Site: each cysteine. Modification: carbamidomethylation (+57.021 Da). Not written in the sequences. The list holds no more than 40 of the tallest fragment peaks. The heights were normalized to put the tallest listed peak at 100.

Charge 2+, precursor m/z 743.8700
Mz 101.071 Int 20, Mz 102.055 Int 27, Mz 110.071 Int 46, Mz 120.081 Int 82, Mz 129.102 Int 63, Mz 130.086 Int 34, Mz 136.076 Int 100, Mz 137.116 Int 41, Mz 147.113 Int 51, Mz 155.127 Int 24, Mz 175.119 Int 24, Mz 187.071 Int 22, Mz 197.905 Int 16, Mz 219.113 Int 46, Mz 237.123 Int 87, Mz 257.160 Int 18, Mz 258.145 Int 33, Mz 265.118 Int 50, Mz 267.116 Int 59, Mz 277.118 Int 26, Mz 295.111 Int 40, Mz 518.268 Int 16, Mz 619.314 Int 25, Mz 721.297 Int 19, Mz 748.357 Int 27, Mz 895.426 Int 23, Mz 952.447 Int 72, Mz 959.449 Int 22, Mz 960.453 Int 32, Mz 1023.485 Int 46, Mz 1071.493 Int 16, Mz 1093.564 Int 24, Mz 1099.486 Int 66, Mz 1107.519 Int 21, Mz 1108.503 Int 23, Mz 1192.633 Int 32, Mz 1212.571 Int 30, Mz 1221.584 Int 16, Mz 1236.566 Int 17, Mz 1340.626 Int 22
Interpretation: YMVADRFSELQK
Assignment confidence: 90%
Modified residues: none
Elemental formula: C66H103N17O20S
Calculated mass: 1485.7286 Da
Mass error: -2.1 ppm
Share of listed intensity explained: 51%
Backbone bonds with an ion: 5 of 11
Measured neutral mass: 1485.725 Da
Order not fixed by the main ion series: Y1-M2, A4-E9
Peak identities: 147.113 = y1, 1093.564 = y9, 1192.633 = y10, 295.111 = b2, 1099.486 = b9, 1212.571 = b10, 1340.626 = b11, 129.102 = y1-H2O, 130.086 = y1-NH3, 257.160 = y2-H2O, 258.145 = y2-NH3, 267.116 = a2, 1071.493 = a9, 187.071 = int(AD), 101.071 = imm Q, 102.055 = imm E, 120.081 = imm F, 136.076 = imm Y

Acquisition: The sample analysed here came from Homo sapiens. Recorded for this sample: strain: HEK293; material: cells; extract: total proteome; method: SILAC labelling; fraction: 08. Enzyme: trypsin. Fragmentation was carried out by HCD.